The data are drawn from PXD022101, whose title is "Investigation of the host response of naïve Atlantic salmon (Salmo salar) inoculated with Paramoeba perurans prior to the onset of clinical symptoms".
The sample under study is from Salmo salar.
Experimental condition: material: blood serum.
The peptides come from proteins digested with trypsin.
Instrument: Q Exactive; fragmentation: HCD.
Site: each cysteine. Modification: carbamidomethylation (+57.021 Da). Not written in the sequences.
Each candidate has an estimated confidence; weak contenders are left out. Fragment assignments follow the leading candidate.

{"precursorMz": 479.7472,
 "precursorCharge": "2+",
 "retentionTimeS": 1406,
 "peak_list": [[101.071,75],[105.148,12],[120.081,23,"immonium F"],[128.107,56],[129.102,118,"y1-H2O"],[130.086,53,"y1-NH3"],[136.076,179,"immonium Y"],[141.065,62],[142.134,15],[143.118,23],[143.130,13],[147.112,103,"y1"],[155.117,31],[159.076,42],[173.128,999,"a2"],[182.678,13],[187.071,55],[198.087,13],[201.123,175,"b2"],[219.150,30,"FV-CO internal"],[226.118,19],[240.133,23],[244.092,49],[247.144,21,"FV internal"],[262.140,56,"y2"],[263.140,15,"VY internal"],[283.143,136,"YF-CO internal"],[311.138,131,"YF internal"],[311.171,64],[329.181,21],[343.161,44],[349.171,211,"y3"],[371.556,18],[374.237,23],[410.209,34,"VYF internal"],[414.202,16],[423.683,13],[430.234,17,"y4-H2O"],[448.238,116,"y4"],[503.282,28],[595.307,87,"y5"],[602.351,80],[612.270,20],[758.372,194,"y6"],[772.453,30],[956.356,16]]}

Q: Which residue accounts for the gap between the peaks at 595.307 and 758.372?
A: Delta = 163.065; match: tyrosine (Y) (residue mass 163.063).

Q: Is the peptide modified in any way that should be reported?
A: Modifications to report: none.

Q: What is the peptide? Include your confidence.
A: TVYFVSDK - 0.99

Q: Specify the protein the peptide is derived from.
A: Apolipoprotein B-100 (LOC123723740, A0A1S3M8S7), residues 689 to 696 (shared; other genes: 1).

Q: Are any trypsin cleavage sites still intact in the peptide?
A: Missed sites: 0.

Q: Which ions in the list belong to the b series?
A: b2.